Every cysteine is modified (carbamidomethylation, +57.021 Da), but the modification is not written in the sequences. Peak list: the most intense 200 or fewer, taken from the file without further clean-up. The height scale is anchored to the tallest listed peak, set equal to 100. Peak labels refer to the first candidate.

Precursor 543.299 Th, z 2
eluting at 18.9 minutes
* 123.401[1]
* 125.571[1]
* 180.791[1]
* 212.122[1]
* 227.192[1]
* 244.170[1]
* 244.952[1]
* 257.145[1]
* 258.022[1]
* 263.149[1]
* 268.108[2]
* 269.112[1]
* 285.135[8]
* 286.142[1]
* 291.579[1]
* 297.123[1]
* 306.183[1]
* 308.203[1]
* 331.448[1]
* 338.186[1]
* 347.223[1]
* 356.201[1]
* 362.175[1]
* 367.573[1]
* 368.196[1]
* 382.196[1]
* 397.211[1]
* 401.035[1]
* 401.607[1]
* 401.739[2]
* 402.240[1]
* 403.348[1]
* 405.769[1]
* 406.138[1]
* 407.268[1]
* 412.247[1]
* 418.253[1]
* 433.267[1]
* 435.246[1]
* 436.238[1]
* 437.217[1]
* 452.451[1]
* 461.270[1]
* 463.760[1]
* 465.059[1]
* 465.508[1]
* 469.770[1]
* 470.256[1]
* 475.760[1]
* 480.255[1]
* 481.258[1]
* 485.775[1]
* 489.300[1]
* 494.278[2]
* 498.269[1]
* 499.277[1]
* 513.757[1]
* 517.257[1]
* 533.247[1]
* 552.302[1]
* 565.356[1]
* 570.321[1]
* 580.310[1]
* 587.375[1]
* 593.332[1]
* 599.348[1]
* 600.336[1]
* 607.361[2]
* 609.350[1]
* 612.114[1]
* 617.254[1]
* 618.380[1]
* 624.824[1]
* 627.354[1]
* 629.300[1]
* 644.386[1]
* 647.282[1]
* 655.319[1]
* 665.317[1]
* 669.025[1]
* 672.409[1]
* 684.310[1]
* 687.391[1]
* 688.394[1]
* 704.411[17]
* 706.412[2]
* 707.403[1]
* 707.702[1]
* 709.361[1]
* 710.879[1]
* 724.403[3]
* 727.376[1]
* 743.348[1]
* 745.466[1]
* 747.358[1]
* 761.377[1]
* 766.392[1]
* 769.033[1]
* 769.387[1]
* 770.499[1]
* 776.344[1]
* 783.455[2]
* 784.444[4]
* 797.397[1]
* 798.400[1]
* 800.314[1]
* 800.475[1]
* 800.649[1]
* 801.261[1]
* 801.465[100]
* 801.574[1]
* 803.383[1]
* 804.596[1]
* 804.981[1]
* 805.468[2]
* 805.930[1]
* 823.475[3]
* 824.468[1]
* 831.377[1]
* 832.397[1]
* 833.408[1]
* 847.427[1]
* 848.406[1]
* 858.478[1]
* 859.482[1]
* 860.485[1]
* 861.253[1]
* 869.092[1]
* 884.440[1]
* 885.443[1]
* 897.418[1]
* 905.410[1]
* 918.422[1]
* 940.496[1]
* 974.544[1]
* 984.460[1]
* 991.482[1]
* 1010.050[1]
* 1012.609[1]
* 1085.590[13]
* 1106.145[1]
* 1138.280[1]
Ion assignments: 494.278 = y(4)+, 607.361 = y(5)+, 704.411 = y(6)+, 801.465 = y(7)+, 469.770 = y(8)++, 285.135 = b(2)+, 382.196 = b(3)+, 687.391 = y(6)-NH3+, 784.444 = y(7)-NH3+, 257.145 = a(2)+, 1085.590 = p+, 407.268 = internal-PPLV, 627.354 = internal-PPLVYG, 688.394 = y(6)-NH3+ 13C
What it could be:
1) FHPPLVYGR (prob. 99%)
Molecular formula: C53H76N14O11
Monoisotopic mass: 1084.5818 Da
Bonds covered: 5 of 8
Order not shown by the fragments: V6-R9

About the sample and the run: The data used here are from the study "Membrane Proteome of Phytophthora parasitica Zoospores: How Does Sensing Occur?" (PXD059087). This sample is of Phytophthora nicotianae origin. The study asks which membrane proteins of Phytophthora parasitica zoospores could mediate environmental sensing, and whether they are polarized between flagella and cell body. Flagella and cell bodies were separated by vortexing, enriched for membrane proteins, gel-fractionated into bands and analysed by label-free LC-MS/MS in four biological replicates per fraction. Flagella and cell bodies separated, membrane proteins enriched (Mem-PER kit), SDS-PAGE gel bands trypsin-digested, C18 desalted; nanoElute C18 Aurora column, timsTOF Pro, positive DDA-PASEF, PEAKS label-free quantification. Recorded for this sample: material: zoospore flagella membrane fraction; time: zoospore stage; medium: V8 liquid medium, then 2% water agar for 7 days, zoospores released in water; extract: membrane-enriched (Mem-PER), SDS-PAGE gel band in-gel tryptic digest. The digestion used trypsin. Spectra were acquired on timsTOF Pro.